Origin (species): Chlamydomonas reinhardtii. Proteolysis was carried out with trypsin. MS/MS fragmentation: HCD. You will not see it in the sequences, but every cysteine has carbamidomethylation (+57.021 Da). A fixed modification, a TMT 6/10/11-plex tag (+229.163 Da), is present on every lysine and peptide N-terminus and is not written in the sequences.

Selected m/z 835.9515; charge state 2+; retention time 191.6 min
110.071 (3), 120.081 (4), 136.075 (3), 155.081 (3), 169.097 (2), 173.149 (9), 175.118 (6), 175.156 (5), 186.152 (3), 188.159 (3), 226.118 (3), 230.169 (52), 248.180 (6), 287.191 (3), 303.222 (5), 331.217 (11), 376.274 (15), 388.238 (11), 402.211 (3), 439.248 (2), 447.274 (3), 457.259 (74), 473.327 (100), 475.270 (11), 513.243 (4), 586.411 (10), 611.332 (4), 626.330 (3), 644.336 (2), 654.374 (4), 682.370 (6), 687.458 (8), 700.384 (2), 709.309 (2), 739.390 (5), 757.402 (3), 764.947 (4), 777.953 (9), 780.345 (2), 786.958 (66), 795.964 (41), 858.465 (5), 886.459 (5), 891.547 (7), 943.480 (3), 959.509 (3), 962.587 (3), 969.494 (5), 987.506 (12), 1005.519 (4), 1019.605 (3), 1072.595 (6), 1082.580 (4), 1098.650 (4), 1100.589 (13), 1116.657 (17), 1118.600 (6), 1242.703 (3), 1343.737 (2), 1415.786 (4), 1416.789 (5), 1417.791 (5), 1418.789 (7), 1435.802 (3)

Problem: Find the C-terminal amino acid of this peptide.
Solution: Residue: lysine (K).

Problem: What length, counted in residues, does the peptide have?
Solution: 12 residues long.

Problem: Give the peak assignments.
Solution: immonium F at 120.081 | internal PG at 155.081 | internal PGA at 226.118 | cleaved tag at 230.169 | a1+ at 303.222 | b1+ at 331.217 | y1+ at 376.274 | b2+ at 388.238 | b3-H3PO4+ at 457.259 | y2+ at 473.327 | y3+ at 586.411 | b5-H3PO4+ at 611.332 | b6-H3PO4+ at 682.370 | y4+ at 687.458 | b5+ at 709.309 | b7-H3PO4+ at 739.390 | b6+ at 780.345 | precursor-H3PO4++ at 786.958 | b8-H3PO4+ at 886.459 | y6+ at 891.547 | y7+ at 962.587 | b9-H3PO4+ at 987.506 | y8+ at 1019.605 | y9-H2O+ at 1098.650 | b10-H3PO4+ at 1100.589 | y9+ at 1116.657 | y11-H3PO4+ at 1242.703

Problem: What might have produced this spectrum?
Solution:
1. TGS(ph)PGAGFTLPK | confident, 99%